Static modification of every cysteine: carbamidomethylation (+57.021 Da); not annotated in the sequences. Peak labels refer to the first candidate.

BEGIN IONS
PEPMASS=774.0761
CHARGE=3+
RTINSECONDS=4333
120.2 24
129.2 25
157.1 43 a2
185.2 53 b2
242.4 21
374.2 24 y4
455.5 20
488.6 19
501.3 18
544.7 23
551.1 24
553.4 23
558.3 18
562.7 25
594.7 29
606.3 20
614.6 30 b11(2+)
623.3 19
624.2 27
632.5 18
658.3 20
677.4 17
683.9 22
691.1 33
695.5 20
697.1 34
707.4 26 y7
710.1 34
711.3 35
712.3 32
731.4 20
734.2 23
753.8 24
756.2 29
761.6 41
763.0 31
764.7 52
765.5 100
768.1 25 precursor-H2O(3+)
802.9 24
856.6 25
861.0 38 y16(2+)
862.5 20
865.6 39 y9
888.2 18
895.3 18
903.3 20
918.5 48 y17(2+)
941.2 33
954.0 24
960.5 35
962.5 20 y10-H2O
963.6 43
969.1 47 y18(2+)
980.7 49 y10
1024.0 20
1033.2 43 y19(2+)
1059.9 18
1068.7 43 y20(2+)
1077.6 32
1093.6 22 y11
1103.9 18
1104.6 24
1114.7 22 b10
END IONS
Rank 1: LAAQTDTRQEILDSAYGLVGAK 0.99
Modified residues: none
Mass error: -0.2 ppm
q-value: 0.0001

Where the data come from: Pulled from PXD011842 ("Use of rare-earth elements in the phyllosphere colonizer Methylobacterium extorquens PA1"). The sample originates from Methylorubrum extorquens PA1. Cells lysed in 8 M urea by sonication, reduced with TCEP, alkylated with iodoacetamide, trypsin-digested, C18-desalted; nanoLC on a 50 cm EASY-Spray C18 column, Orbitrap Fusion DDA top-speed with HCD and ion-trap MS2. The sample: strain: PA1; material: bacterial cells; setting: in planta (Arabidopsis thaliana phyllosphere). Digested with trypsin. Recorded with HCD fragmentation (instrument: Orbitrap Fusion). Fragment tolerance: 0.5 m/z.